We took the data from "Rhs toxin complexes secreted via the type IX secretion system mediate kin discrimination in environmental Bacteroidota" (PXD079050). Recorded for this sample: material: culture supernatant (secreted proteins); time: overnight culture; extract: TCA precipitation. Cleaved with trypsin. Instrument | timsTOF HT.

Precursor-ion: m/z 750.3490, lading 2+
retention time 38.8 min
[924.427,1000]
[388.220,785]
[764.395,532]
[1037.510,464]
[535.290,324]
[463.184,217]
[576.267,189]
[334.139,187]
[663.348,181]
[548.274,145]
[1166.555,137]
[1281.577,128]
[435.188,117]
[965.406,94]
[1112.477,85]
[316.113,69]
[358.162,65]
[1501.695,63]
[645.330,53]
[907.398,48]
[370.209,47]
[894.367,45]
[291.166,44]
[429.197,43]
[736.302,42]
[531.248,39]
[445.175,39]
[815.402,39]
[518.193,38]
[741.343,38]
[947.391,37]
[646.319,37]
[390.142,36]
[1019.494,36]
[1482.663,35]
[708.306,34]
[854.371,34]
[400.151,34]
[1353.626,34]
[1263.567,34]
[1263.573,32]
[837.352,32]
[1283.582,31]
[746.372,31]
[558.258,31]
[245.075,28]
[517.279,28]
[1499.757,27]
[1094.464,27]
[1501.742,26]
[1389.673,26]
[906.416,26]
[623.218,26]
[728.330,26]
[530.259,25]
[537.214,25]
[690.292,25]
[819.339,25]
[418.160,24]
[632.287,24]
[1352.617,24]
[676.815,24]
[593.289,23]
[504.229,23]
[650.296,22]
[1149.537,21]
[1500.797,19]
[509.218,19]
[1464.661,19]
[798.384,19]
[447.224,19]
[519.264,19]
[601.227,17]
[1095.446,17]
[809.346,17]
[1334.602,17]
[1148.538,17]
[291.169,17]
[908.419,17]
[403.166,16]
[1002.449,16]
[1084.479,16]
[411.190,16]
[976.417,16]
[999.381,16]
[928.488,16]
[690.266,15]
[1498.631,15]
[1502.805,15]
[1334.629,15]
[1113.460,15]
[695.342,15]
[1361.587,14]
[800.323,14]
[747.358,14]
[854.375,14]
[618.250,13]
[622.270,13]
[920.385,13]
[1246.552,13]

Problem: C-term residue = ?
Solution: K, lysine.

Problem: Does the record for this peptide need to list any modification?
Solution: Yes, namely carbamidomethylation on C6.

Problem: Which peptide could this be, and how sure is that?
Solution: FADELC(cam)TQFPGSK
Probability correct: 0.99

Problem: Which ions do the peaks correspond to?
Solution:
m/z 291.166: y3
m/z 388.220: y4
m/z 535.290: y5
m/z 663.348: y6
m/z 764.395: y7
m/z 924.427: y8
m/z 1037.510: y9
m/z 519.264: y9++
m/z 1166.555: y10
m/z 1281.577: y11
m/z 1352.617: y12
m/z 676.815: y12++
m/z 334.139: b3
m/z 463.184: b4
m/z 576.267: b5
m/z 736.302: b6
m/z 837.352: b7
m/z 965.406: b8
m/z 1112.477: b9
m/z 370.209: y4-H2O
m/z 517.279: y5-H2O
m/z 645.330: y6-H2O
m/z 646.319: y6-NH3
m/z 906.416: y8-H2O
m/z 907.398: y8-NH3
m/z 1019.494: y9-H2O
m/z 1148.538: y10-H2O
m/z 1149.537: y10-NH3
m/z 1263.567: y11-H2O
m/z 632.287: y11-H2O++
m/z 1334.602: y12-H2O
m/z 445.175: b4-H2O
m/z 558.258: b5-H2O
m/z 819.339: b7-H2O
m/z 947.391: b8-H2O
m/z 1094.464: b9-H2O
m/z 1095.446: b9-NH3
m/z 435.188: a4
m/z 548.274: a5
m/z 708.306: a6
m/z 1084.479: a9
m/z 741.343: precursor-H2O++
m/z 316.113: ADE internal
m/z 358.162: DEL internal
m/z 390.142: C(cam)TQ internal
m/z 403.166: ELC(cam) internal
m/z 429.197: ADEL internal
m/z 518.193: DELC(cam) internal
m/z 537.214: C(cam)TQF internal
m/z 1353.626: y12 isotope

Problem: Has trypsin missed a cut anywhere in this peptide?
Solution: No.